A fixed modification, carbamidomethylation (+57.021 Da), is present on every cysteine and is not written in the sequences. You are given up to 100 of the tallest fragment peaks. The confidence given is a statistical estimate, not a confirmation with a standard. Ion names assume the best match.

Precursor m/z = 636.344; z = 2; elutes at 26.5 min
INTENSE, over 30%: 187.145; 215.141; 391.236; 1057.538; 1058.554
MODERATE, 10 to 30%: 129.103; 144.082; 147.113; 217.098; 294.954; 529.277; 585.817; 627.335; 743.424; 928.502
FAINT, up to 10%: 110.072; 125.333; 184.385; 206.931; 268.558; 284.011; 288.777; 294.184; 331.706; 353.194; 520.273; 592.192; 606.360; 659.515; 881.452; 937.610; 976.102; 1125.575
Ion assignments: y1 +K 147.113, y2 +F 294.184, y3 +P 391.236, y5 +SK 606.360, y6 +H 743.424, y8 +GQ 928.502, y9 +E 1057.538, y9^2+ 529.277, y10^2+ +L 585.817, b2 +TL 215.141, b8 881.452, b10 +PF 1125.575, y1-18 129.103, y9-18^2+ 520.273, a2 187.145, precursor-18^2+ 627.335, internal HSK 353.194, imm H 110.072
What it could be:
  TLEGQHSKPFK - 99%
Formula: C57H90N16O17
From protein: Serine/threonine-protein kinase 25 (STK25, O00506)
Protein positions: 234-244
Species: Homo sapiens
Neutral mass: 1270.673 Da

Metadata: The specimen is from Homo sapiens. Fragmentation type: HCD.